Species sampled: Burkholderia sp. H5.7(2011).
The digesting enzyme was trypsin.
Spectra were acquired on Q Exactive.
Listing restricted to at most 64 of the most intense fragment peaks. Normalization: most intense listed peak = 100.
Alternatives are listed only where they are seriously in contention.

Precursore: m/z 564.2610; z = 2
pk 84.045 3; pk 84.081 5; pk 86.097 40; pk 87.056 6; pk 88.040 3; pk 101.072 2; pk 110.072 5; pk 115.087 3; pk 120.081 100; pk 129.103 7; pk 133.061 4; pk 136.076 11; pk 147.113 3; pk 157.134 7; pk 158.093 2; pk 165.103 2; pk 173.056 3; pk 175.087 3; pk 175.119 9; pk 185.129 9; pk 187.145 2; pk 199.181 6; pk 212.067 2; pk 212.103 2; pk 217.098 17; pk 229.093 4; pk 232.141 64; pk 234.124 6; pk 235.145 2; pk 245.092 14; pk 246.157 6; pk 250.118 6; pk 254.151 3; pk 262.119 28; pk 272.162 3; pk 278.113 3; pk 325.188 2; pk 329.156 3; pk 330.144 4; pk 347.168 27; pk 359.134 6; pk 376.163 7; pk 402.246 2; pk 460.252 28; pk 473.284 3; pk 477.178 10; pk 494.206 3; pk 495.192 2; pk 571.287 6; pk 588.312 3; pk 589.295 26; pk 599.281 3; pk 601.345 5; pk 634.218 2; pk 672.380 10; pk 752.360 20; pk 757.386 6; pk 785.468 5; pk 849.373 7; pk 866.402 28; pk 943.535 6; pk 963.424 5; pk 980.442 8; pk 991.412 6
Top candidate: FNNYELN[Deamidated]GR, 0.50 / FNNYEIN[Deamidated]GR, 0.50
Neutral mass: 1126.507 Da
Interpreted peaks for the first candidate: imm F at 120.081, y2 at 232.141, imm L/I at 86.097, b2 at 262.119, y4 at 460.252, y7 at 866.402, y3 at 347.168, y5 at 589.295, y6 at 752.360, b2-NH3 at 245.092, imm Y at 136.076, y1 at 175.119, y8 at 980.442, b3 at 376.163, y7-NH3 at 849.373, imm N at 87.056, internal NY-CO at 250.118, y5-H2O at 571.287, a2 at 234.124, b3-NH3 at 359.134, y8-NH3 at 963.424, internal NN at 229.093, y3-NH3 at 330.144, imm E-H2O at 84.045, internal NY at 278.113, internal N[Deamidated]G at 173.056, y3-H2O at 329.156, y1-NH3 at 158.093